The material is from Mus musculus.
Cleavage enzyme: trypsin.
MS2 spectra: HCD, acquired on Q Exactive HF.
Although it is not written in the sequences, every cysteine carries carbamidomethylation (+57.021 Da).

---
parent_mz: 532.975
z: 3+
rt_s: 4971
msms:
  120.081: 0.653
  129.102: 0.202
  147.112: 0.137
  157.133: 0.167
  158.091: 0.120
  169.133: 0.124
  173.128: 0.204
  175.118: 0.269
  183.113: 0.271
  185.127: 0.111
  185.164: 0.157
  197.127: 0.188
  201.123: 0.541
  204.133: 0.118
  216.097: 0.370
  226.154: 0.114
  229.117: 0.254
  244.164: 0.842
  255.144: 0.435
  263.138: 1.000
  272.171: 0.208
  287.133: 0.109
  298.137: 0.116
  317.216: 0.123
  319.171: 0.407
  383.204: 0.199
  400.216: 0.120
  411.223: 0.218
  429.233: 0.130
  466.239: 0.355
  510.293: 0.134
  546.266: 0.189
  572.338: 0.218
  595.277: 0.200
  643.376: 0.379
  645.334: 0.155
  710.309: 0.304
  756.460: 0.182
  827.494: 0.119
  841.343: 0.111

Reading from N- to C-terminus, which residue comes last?
Lysine, K.

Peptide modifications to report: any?
None.

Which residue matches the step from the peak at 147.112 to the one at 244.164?
A gap of 97.052 fits proline (P), residue mass 97.053.

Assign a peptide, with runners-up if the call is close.
EVSLVELALATNIPK, high, 99%

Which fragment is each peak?
  129.102 y1-H2O
  147.112 y1
  201.123 a2
  226.154 y2-H2O
  229.117 b2
  244.164 y2
  287.133 internal-ATN
  298.137 b3-H2O
  400.216 internal-LATN
  411.223 b4-H2O
  429.233 b4
  510.293 b5-H2O
  572.338 y5
  643.376 y6
  756.460 y7
  827.494 y8
Probably mixed in: VPVWYIMDEFGSR (3+), giving y1 175.118, b2 197.127, y3 319.171, y4 466.239, y5 595.277, b5 645.334, y6 710.309, y7 841.343